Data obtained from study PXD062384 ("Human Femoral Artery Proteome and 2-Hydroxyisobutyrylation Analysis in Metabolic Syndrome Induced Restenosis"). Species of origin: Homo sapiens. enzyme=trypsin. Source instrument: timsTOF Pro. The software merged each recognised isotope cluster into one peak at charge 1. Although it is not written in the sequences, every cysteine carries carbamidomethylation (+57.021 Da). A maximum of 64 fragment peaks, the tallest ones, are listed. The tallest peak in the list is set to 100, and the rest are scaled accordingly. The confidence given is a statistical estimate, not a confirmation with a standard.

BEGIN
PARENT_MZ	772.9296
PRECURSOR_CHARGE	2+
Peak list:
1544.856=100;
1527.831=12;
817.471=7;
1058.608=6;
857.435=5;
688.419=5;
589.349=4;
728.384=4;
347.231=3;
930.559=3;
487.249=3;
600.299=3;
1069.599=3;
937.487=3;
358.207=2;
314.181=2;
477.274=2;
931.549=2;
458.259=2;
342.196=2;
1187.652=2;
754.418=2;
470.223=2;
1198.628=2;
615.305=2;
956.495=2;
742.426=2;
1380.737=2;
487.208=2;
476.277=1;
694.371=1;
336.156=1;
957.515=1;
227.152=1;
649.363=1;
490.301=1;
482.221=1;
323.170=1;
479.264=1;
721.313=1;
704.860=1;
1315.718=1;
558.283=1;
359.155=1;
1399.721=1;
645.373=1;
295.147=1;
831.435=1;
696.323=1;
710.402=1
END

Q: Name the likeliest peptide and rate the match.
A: KTQEQLEVLESLK
Confidence in the match: 0.99

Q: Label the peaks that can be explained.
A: 347.231 y3+, 358.207 b3+, 359.155 int. TQE, 458.259 y4-H2O+, 470.223 b4-NH3+, 476.277 y4+, 487.249 b4+, 589.349 y5+, 615.305 b5+, 649.363 y11-H2O++, 688.419 y6+, 728.384 b6+, 817.471 y7+, 857.435 b7+, 930.559 y8+, 956.495 b8+, 1058.608 y9+, 1069.599 b9+, 1187.652 y10+, 1198.628 b10+, 1315.718 y11+, 1380.737 b12-H2O+, 1399.721 y12-NH3+, 1544.856 prec+

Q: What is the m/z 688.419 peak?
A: mz=688.419; ion=y6+; description=the last 6 residues (VLESLK), charge 1+